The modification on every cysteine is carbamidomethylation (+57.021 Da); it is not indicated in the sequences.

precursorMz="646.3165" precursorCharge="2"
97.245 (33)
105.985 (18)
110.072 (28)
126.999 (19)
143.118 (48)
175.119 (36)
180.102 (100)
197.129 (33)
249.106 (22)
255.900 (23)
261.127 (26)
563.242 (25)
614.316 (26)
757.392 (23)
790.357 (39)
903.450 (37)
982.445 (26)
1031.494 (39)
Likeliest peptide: LM[Oxidation]QLNLCNNR
Posterior probability: 99%
PTMs: oxidation on M2; Calculated monoisotopic mass: 1290.6173 Da; Mass error: +0.9 ppm; From protein: Osteomodulin (Omd, Q9Z1S7); Residues: 214-223; Stretches of unproven order: L1-M2, N5-L6, C7-N9
Peak annotations:
m/z 175.12: y1
m/z 563.24: y4
m/z 790.36: y6
m/z 903.45: y7
m/z 1031.49: y8
m/z 261.13: b2
m/z 197.13: b2-CH4SO
m/z 614.32: p-CH4SO(2+)

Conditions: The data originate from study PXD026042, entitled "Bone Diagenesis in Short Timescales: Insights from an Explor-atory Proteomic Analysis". Species of origin: Rattus rattus. Conditions of this sample: material: limb bone; extract: acid-insoluble guanidine hydrochloride extract. The protease used was trypsin. What were the spectra measured on? Q Exactive HF.